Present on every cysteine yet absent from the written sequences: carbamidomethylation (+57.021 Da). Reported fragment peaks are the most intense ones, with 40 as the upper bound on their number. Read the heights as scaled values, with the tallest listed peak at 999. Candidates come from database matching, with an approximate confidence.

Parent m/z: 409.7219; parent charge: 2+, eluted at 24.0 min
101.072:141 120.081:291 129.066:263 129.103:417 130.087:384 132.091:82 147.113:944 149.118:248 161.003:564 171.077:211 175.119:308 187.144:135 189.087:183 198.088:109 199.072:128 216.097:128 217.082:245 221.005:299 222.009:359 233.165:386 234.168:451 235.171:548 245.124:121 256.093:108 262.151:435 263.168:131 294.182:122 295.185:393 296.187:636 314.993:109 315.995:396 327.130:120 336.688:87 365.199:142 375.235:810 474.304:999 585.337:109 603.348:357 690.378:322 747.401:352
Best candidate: AGSEVISR
P(correct): 99%
Competing matches: none
Theoretical neutral mass: 817.4294 Da | Precursor mass error: -0.2 ppm | Intensity explained: 38% | Bond coverage: 7 of 7 | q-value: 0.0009 | Order not fixed by the main ion series: none
Matched peaks:
- a2, 101.072
- b2, 129.066
- y1, 175.119
- b3-H2O, 198.088
- b3, 216.097
- y2-NH3, 245.124
- y2, 262.151
- b4-H2O, 327.130
- y6-H2O++, 336.688
- y7-H2O++, 365.199
- y3, 375.235
- y4, 474.304
- y5-H2O, 585.337
- y5, 603.348
- y6, 690.378
- y7, 747.401

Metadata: Sample organism: Homo sapiens. Sample details: run type: fraction series; material: kidney cortex biopsy, pooled; fraction: gel slice 10. The protease used was trypsin. The instrument in this experiment was Q Exactive HF.